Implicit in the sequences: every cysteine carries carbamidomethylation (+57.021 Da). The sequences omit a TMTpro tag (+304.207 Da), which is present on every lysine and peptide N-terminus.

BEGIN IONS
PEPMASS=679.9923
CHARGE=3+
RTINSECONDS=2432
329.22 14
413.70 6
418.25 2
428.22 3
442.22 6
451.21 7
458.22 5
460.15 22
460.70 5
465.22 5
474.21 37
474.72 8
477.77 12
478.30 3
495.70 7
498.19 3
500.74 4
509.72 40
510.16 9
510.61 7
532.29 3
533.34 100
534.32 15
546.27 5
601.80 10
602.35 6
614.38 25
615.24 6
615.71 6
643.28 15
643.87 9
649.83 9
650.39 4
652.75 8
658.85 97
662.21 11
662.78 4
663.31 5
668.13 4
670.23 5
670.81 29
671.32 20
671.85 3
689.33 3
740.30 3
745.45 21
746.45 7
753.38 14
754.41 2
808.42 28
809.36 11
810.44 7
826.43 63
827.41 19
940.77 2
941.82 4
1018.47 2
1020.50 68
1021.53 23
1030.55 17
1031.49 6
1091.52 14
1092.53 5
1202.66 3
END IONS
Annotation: y6 808.42 | y8 +PD 1020.50 | y9 +A 1091.52 | y9^2 546.27 | y11^2 +GH 643.28 | b4 753.38 | b6^2 +GH 474.21 | b7 +A 1018.47 | b7^2 509.72 | b9^2 +PD 615.71 | y5-NH3 662.21 | b10-H2O^2 671.32 | b4 13C 754.41 | y6 13C 809.36 | y8 13C 1021.53 | y9 13C 1092.53
Peptide candidates: {"SM[Oxidation]VDGHAPDENVQYR": "90%"}
Modifications: oxidation on M2; Formula: C79[13C]7H133N23[15N]2O30S; Monoisotopic mass: 2036.9546 Da; Mass error: +0.2 ppm; Backbone bonds with an ion: 4 of 14; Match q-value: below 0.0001; Species: Streptomyces formicae; Residues the ladder does not order: S1-D4, G5-H6, P8-D9, E10-R15

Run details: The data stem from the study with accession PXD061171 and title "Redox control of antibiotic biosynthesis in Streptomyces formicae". Taxon: Streptomyces formicae. Conditions of this sample: material: whole-cell biomass; medium: SFM agar; time: 5 days growth. enzyme=trypsin. The spectra come from Orbitrap Eclipse, and fragmentation was by CID. Low-resolution MS/MS; allow 0.5 m/z on fragment masses.